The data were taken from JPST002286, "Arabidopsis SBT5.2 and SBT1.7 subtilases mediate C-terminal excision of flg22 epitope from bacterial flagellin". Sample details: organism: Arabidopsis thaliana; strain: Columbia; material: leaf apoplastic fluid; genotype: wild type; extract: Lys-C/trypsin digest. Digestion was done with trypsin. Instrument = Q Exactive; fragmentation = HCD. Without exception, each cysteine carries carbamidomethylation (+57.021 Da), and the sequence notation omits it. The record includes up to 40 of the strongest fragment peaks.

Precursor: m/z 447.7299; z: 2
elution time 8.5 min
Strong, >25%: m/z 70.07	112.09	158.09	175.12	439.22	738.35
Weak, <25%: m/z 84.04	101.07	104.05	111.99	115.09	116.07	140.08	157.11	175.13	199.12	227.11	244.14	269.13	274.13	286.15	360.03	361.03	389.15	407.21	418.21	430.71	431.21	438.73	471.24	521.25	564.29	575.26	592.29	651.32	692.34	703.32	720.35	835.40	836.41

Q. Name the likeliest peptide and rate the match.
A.
- RSYNAQR - 99%

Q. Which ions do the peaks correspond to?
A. {"175.12": "y1", "651.32": "y5", "738.35": "y6", "244.14": "b2", "407.21": "b3", "521.25": "b4", "592.29": "b5", "720.35": "b6", "157.11": "y1-H2O", "158.09": "y1-NH3", "286.15": "y2-NH3", "471.24": "y4-NH3", "227.11": "b2-NH3", "575.26": "b5-NH3", "703.32": "b6-NH3", "564.29": "a5", "438.73": "prec-H2O++", "439.22": "prec-NH3++", "84.04": "immonium Q-NH3", "101.07": "immonium Q", "112.09": "immonium R-NH3"}

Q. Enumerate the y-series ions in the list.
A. y1, y5 and y6.

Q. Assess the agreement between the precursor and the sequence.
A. Since the calculated m/z is 447.7307, the error works out to -1.7 ppm.

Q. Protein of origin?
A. GDSL esterase/lipase At1g29660 (At1g29660, Q9C7N5, Arabidopsis thaliana), residues 343 to 349 (other genes whose proteins hold it: 2).